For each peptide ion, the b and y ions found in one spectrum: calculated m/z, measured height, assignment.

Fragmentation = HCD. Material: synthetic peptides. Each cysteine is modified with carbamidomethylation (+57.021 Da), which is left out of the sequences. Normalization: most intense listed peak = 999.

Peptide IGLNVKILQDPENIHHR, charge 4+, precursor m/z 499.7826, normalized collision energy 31
#1 171.113 (169) (b2)
#2 175.119 (187) (y1)
#3 225.122 (83) (y3²⁺)
#4 281.664 (13) (y4²⁺)
#5 284.197 (27) (b3)
#6 301.491 (16) (y7³⁺)
#7 312.178 (198) (y2)
#8 338.686 (72) (y5²⁺)
#9 369.747 (9) (b7²⁺)
#10 398.240 (20) (b4)
#11 403.207 (26) (y6²⁺)
#12 420.214 (9) (y10³⁺)
#13 449.237 (236) (y3)
#14 451.733 (999) (y7²⁺)
#15 497.308 (22) (b5)
#16 500.607 (91) (y12³⁺)
#17 509.247 (86) (y8²⁺)
#18 533.630 (33) (y13³⁺)
#19 562.318 (91) (b15³⁺)
#20 562.321 (91) (y4)
#21 571.645 (117) (y14³⁺)
#22 573.276 (64) (y9²⁺)
#23 609.339 (95) (y15³⁺)
#24 625.403 (106) (b6)
#25 628.346 (421) (y16³⁺)
#26 629.818 (118) (y10²⁺)
#27 676.364 (180) (y5)
#28 686.360 (124) (y11²⁺)
#29 738.487 (76) (b7)
#30 750.408 (176) (y12²⁺)
#31 799.942 (55) (y13²⁺)
#32 805.406 (64) (y6)
#33 856.963 (67) (y14²⁺)
#34 902.459 (234) (y7)
#35 1017.486 (66) (y8)
#36 1145.545 (27) (y9)
#37 1258.629 (15) (y10)

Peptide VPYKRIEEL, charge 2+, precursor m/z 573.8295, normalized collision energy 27
#1 132.102 (8) (y1)
#2 197.128 (58) (b2)
#3 360.192 (7) (b3)
#4 443.761 (16) (b7²⁺)
#5 475.769 (52) (y7²⁺)
#6 508.282 (75) (b8²⁺)
#7 524.295 (999) (y8²⁺)
#8 644.388 (8) (b5)
#9 659.372 (28) (y5)
#10 757.472 (10) (b6)
#11 787.467 (73) (y6)
#12 886.515 (17) (b7)
#13 950.531 (162) (y7)
#14 1047.583 (111) (y8)

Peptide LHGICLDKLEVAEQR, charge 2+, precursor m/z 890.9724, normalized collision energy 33
#1 175.119 (390) (y1)
#2 251.150 (938) (b2)
#3 303.178 (339) (y2)
#4 308.172 (756) (b3)
#5 421.256 (231) (b4)
#6 503.257 (175) (y4)
#7 581.286 (148) (b5)
#8 602.326 (208) (y5)
#9 731.368 (449) (y6)
#10 765.901 (632) (y13²⁺)
#11 809.397 (187) (b7)
#12 834.430 (999) (y14²⁺)
#13 844.452 (204) (y7)
#14 972.547 (468) (y8)
#15 1087.574 (368) (y9)
#16 1200.658 (305) (y10)
#17 1360.689 (676) (y11)
#18 1473.773 (185) (y12)
#19 1530.794 (843) (y13)

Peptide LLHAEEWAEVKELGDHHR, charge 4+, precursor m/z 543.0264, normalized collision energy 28
#1 156.593 (24) (y2²⁺)
#2 175.119 (186) (y1)
#3 225.122 (377) (y3²⁺)
#4 227.175 (116) (b2)
#5 282.635 (11) (y4²⁺)
#6 311.146 (30) (y5²⁺)
#7 312.178 (167) (y2)
#8 331.174 (20) (y8³⁺)
#9 364.234 (272) (b3)
#10 367.688 (125) (y6²⁺)
#11 407.211 (55) (y10³⁺)
#12 430.890 (133) (y11³⁺)
#13 432.210 (104) (y7²⁺)
#14 435.271 (63) (b4)
#15 440.222 (60) (b7²⁺)
#16 449.237 (141) (y3)
#17 475.740 (56) (b8²⁺)
#18 492.916 (91) (y12³⁺)
#19 496.257 (315) (y8²⁺)
#20 535.930 (51) (y13³⁺)
#21 540.261 (28) (b9²⁺)
#22 545.791 (344) (y9²⁺)
#23 564.314 (66) (b5)
#24 578.945 (41) (y14³⁺)
#25 602.624 (336) (y15³⁺)
#26 610.313 (407) (y10²⁺)
#27 619.976 (34) (b16³⁺)
#28 621.285 (132) (y5)
#29 645.831 (520) (y11²⁺)
#30 648.310 (999) (y16³⁺)
#31 665.662 (81) (b17³⁺)
#32 686.005 (93) (y17³⁺)
#33 693.357 (244) (b6)
#34 718.364 (55) (b12²⁺)
#35 734.369 (95) (y6)
#36 738.871 (113) (y12²⁺)
#37 803.392 (132) (y13²⁺)
#38 860.931 (97) (b15²⁺)
#39 863.412 (109) (y7)
#40 867.913 (49) (y14²⁺)
#41 879.436 (108) (b7)
#42 903.432 (73) (y15²⁺)
#43 929.460 (34) (b16²⁺)
#44 950.473 (67) (b8)
#45 1079.516 (50) (b9)
#46 1178.584 (31) (b10)

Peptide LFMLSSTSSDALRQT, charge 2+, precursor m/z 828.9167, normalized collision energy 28
#1 120.066 (156) (y1)
#2 261.160 (999) (b2)
#3 392.200 (512) (b3)
#4 404.225 (185) (y3)
#5 505.284 (100) (b4)
#6 703.373 (121) (y6)
#7 790.405 (148) (y7)
#8 877.437 (472) (y8)
#9 978.485 (399) (y9)
#10 1065.517 (675) (y10)
#11 1152.549 (924) (y11)
#12 1265.633 (470) (y12)
#13 1396.674 (406) (y13)
#14 1409.709 (139) (b13)

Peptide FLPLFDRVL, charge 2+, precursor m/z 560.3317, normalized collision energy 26
#1 132.102 (24) (y1)
#2 261.160 (101) (b2)
#3 358.213 (15) (b3)
#4 430.255 (999) (y7²⁺)
#5 486.797 (20) (y8²⁺)
#6 494.784 (10) (b8²⁺)
#7 502.298 (26) (y4)
#8 649.367 (202) (y5)
#9 762.451 (75) (y6)
#10 859.504 (451) (y7)
#11 988.561 (15) (b8)

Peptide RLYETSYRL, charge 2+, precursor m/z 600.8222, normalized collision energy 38
#1 132.102 (125) (y1)
#2 270.192 (95) (b2)
#3 288.203 (67) (y2)
#4 320.177 (15) (y5²⁺)
#5 433.256 (117) (b3)
#6 451.266 (87) (y3)
#7 522.772 (80) (y8²⁺)
#8 535.275 (379) (b8²⁺)
#9 538.298 (72) (y4)
#10 562.298 (497) (b4)
#11 639.346 (343) (y5)
#12 663.346 (229) (b5)
#13 750.378 (788) (b6)
#14 768.389 (246) (y6)
#15 913.441 (477) (b7)
#16 931.452 (999) (y7)
#17 1044.536 (394) (y8)

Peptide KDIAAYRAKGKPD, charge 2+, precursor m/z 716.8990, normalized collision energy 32
#1 231.098 (999) (y2)
#2 244.129 (109) (b2)
#3 428.250 (81) (b4)
#4 537.806 (70) (b10²⁺)
#5 595.338 (381) (y11²⁺)
#6 601.854 (774) (b11²⁺)
#7 650.380 (135) (b12²⁺)
#8 652.852 (85) (y12²⁺)
#9 934.510 (88) (y8)
#10 1017.584 (146) (b9)
#11 1074.605 (143) (b10)
#12 1076.585 (155) (y10)
#13 1189.669 (111) (y11)
#14 1202.700 (619) (b11)
#15 1304.696 (81) (y12)

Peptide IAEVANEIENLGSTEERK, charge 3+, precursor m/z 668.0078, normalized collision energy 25
#1 147.113 (26) (y1)
#2 185.128 (431) (b2)
#3 303.214 (21) (y2)
#4 314.171 (250) (b3)
#5 413.239 (75) (b4)
#6 484.277 (34) (b5)
#7 581.789 (60) (y10²⁺)
#8 638.331 (129) (y11²⁺)
#9 662.347 (118) (y5)
#10 702.852 (81) (y12²⁺)
#11 749.379 (19) (y6)
#12 759.873 (284) (y13²⁺)
#13 795.392 (704) (y14²⁺)
#14 806.400 (65) (y7)
#15 844.926 (436) (y15²⁺)
#16 909.447 (999) (y16²⁺)
#17 944.966 (502) (y17²⁺)
#18 1162.570 (23) (y10)

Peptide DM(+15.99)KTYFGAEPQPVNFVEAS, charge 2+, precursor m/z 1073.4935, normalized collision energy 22
#1 106.050 (47) (y1)
#2 177.087 (29) (y2)
#3 263.070 (82) (b2)
#4 306.130 (176) (y3)
#5 391.165 (107) (b3)
#6 405.198 (171) (y4)
#7 492.212 (131) (b4)
#8 552.266 (134) (y5)
#9 655.276 (245) (b5)
#10 666.309 (219) (y6)
#11 740.842 (36) (b13²⁺)
#12 765.378 (30) (y7)
#13 797.864 (85) (b14²⁺)
#14 802.344 (446) (b6)
#15 859.365 (86) (b7)
#16 862.430 (786) (y8)
#17 871.398 (411) (b15²⁺)
#18 920.932 (576) (b16²⁺)
#19 930.403 (516) (b8)
#20 942.462 (53) (y17²⁺)
#21 985.454 (542) (b17²⁺)
#22 990.489 (40) (y9)
#23 1015.980 (27) (y18²⁺)
#24 1020.972 (578) (b18²⁺)
#25 1059.445 (999) (b9)
#26 1087.542 (996) (y10)
#27 1156.498 (28) (b10)
#28 1216.584 (230) (y11)
#29 1284.557 (378) (b11)
#30 1287.622 (21) (y12)
#31 1344.643 (103) (y13)
#32 1480.678 (36) (b13)
#33 1491.711 (11) (y14)